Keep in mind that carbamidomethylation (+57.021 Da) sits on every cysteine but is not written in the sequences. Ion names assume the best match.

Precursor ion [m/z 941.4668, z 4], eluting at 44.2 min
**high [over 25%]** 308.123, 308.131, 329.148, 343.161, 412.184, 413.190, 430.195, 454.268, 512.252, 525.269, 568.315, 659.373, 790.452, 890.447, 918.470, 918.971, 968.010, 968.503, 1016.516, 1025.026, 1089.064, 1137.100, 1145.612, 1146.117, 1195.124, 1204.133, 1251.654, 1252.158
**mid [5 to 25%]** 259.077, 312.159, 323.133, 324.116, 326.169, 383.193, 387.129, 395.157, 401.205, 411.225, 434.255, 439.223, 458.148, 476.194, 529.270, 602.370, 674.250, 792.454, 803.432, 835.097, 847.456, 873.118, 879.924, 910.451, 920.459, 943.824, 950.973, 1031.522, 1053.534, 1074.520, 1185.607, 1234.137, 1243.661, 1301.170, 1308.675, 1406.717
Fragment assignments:
m/z 602.370: y6
m/z 790.452: y8 +TS
m/z 659.373: y12²⁺
m/z 918.470: y18²⁺
m/z 968.010: y19²⁺ +V
m/z 1025.026: y20²⁺ +N
m/z 1089.064: y21²⁺ +K
m/z 1145.612: y22²⁺ +L
m/z 1251.654: y24²⁺ +PD
m/z 1308.675: y25²⁺ +N
m/z 343.161: b3 +NVE
m/z 430.195: b4 +S
m/z 1016.516: y20-NH3²⁺
m/z 1137.100: y22-NH3²⁺
m/z 412.184: b4-H2O
m/z 525.269: b5-H2O
m/z 329.148: int(AEQ)
m/z 401.205: int(ESIA)
m/z 454.268: int(PDLK)
m/z 568.315: int(PDLKN)
m/z 918.971: y18²⁺ iso1
m/z 968.503: y19²⁺ iso1
m/z 1146.117: y22²⁺ iso1
m/z 1252.158: y24²⁺ iso1
Suggested sequence: NVESIAEQM(+15.99)ENPDLKNVGSSTGEKNERTSVAGTVR
Confidence: high, 90%
PTMs: oxidation on M9
Formula: C152H256N48O61S
Calculated mass: 3761.8126 Da
Explained intensity: 56%
Cleavages seen: 12 of 34
From protein: NAD-dependent protein deacetylase sirtuin-1 (SIRT1, Q96EB6)
Residues: 587-621
Species: Homo sapiens
Precursor neutral mass: 3761.838 Da
Order not fixed by the main ion series: N1-E3, I5-E10, P12-D13, G18-E23, K24-R27, T28-S29, V30-R35

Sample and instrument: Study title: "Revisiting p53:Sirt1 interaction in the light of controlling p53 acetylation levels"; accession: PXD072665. The analysed material came from Homo sapiens. Peptides were produced with trypsin as the protease.